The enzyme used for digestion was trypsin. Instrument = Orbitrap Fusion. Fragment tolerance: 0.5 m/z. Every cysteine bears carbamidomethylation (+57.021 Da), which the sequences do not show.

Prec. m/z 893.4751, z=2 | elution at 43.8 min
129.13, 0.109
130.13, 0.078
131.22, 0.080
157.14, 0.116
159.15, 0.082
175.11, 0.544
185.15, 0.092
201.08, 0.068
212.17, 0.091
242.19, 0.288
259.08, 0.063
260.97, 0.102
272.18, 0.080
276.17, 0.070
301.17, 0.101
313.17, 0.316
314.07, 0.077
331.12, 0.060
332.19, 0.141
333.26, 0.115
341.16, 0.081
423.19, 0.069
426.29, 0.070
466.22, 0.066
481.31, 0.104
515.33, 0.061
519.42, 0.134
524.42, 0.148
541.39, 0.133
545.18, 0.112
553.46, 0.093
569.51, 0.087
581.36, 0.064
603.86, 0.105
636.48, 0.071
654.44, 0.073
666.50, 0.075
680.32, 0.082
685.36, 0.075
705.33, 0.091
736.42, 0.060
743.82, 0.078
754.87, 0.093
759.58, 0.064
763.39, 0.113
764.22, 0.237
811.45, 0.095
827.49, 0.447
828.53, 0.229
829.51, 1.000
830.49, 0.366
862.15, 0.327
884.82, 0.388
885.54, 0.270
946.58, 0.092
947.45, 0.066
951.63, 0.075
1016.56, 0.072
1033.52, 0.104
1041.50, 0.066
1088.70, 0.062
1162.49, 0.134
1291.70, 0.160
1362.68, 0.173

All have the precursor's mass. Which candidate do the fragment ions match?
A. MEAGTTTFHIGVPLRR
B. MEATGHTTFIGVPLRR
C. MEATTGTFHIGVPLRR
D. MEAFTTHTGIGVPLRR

MEAFTTHTGIGVPLRR, option D.

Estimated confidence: almost certain
Identified fragments: 175.11 -> y1, 884.82 -> parent-H2O^2, 313.17 -> y2-H2O, 524.42 -> y4-NH3, 332.19 -> b3, 541.39 -> y4, 157.14 -> y1-H2O, 763.39 -> y14^2, 603.86 -> y11^2, 260.97 -> b2, 553.46 -> y10^2, 680.32 -> y6-NH3, 951.63 -> y9-NH3, 654.44 -> y12^2, 426.29 -> y3-H2O, 1088.70 -> y10-NH3, 331.12 -> y2